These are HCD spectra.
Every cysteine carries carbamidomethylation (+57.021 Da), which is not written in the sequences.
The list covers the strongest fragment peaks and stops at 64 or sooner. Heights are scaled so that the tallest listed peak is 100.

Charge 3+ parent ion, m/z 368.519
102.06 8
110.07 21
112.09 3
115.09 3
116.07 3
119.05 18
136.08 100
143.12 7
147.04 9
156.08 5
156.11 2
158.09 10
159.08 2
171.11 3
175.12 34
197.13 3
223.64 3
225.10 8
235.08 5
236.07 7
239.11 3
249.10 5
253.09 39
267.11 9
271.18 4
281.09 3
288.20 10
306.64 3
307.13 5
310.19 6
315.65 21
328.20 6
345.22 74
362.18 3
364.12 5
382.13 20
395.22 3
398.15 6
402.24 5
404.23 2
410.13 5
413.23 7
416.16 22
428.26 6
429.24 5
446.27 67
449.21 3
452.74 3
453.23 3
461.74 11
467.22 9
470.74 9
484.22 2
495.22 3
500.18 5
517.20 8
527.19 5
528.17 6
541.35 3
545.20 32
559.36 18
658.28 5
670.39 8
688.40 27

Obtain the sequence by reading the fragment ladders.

The 3+ precursor at m/z 368.519 corresponds to a neutral mass of 1102.535 Da.

y series read C-terminus first; origin at water plus a proton (19.018):
y1 175.12: +156.10 = R
y2 288.20: +113.08 = L/I
y3 345.22: +57.02 = G
y4 446.27: +101.05 = T
y5 559.36: +113.09 = L/I
y6 688.40: +129.04 = E
From: last y ion; to: whole peptide (MH+); difference: 415.14 = a gap that this step does not resolve

The b ladder begins at 1.007 (a proton) and is read from the N-terminus:
b ion 416.16: +415.15 = a gap that this step does not resolve
b ion 545.20: +129.04 = E
b ion 658.28: +113.08 = L/I

That gives <415.15>ELTGLR; these steps do not settle the rest. I and L are not distinguished.

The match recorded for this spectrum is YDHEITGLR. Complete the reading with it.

415.15 = YDH (calculated 415.149)
Whole peptide: calculated 1102.541 Da, measured 1102.535.

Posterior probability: 99%
Matched peaks: imm. E = 102.06 | imm. H = 110.07 | imm. R-NH3 = 112.09 | imm. Y = 136.08 | GL-CO internal = 143.12 | y1-NH3 = 158.09 | TG internal = 159.08 | GL internal = 171.11 | y1 = 175.12 | y4++ = 223.64 | DH-CO internal = 225.10 | HE-CO internal = 239.11 | HE-H2O internal = 249.10 | DH internal = 253.09 | HE internal = 267.11 | y2-NH3 = 271.18 | y2 = 288.20 | y3-NH3 = 328.20 | y3 = 345.22 | DHE-H2O internal = 364.12 | DHE internal = 382.13 | b3-H2O = 398.15 | y7-H2O++ = 404.23 | y7++ = 413.23 | b3 = 416.16 | y4-H2O = 428.26 | y4-NH3 = 429.24 | y4 = 446.27 | y8-H2O++ = 461.74 | y8++ = 470.74 | DHEI internal = 495.22 | a4 = 517.20 | b4-H2O = 527.19 | y5-H2O = 541.35 | b4 = 545.20 | y5 = 559.36 | b5 = 658.28 | y6-H2O = 670.39 | y6 = 688.40